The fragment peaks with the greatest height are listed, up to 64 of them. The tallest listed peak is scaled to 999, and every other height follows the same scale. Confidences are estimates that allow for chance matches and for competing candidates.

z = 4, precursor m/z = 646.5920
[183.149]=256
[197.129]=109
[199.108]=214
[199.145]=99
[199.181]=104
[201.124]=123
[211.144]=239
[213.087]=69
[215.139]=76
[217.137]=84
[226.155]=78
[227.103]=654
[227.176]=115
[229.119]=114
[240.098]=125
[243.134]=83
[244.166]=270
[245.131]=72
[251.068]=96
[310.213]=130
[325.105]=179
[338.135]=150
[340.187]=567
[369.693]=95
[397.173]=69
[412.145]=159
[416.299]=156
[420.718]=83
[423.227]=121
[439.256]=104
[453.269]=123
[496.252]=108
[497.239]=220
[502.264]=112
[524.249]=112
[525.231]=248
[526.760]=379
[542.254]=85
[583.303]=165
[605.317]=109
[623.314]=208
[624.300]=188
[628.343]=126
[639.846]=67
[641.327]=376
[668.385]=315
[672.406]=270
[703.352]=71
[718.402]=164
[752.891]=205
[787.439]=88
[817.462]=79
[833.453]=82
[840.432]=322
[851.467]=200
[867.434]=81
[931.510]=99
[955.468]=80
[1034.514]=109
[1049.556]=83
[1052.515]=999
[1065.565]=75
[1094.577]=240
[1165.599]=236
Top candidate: QQN(deam)GIVPIVEPEILPDGDHDLKR
Confidence: high
Runners-up: QQ(deam)NGIVPIVEPEILPDGDHDLKR, very low
These differ only in where the modification sits.
Modifications: deamidation on N3
Calculated mass: 2582.3340 Da
Bonds covered: 11 of 22
Measured neutral mass: 2582.339 Da
Residues whose order the peaks leave open: Q1-I5, P7-I8, V9-E10, P11-E12, G17-D18, H19-D20, L21-R23
Annotation (top candidate):
m/z 183.149: int. PI-CO
m/z 197.129: int. VP
m/z 199.108: int. EP-CO
m/z 199.181: int. IL-CO
m/z 201.124: int. VE-CO
m/z 211.144: int. PI
m/z 213.087: int. PD
m/z 215.139: int. EI-CO
m/z 227.103: int. EP
m/z 227.176: int. IL
m/z 229.119: int. VE
m/z 240.098: b2-NH3+
m/z 243.134: int. EI
m/z 310.213: int. IVP
m/z 340.187: int. PEI
m/z 412.145: b4-NH3+
m/z 416.299: y3+
m/z 420.718: y7++
m/z 439.256: int. PIVE
m/z 453.269: int. PEIL
m/z 502.264: y13+++
m/z 524.249: b5-H2O+
m/z 525.231: b5-NH3+
m/z 526.760: y9++
m/z 542.254: b5+
m/z 583.303: y10++
m/z 623.314: b6-H2O+
m/z 624.300: b6-NH3+
m/z 639.846: y11++
m/z 641.327: b6+
m/z 668.385: y5+
m/z 752.891: y13++
m/z 833.453: b8-H2O+
m/z 840.432: y7+
m/z 851.467: b8+
m/z 955.468: y8+
m/z 1034.514: y9-H2O+
m/z 1052.515: y9+
m/z 1165.599: y10+

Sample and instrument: Organism of origin: Homo sapiens. The sample: material: colon mucosa biopsy (sigmoid); clinical group: ulcerative colitis (non-inflamed tissue); method: nanoLC C18, Q Exactive Plus, positive DDA, label-free. For these spectra the fragmentation method was HCD.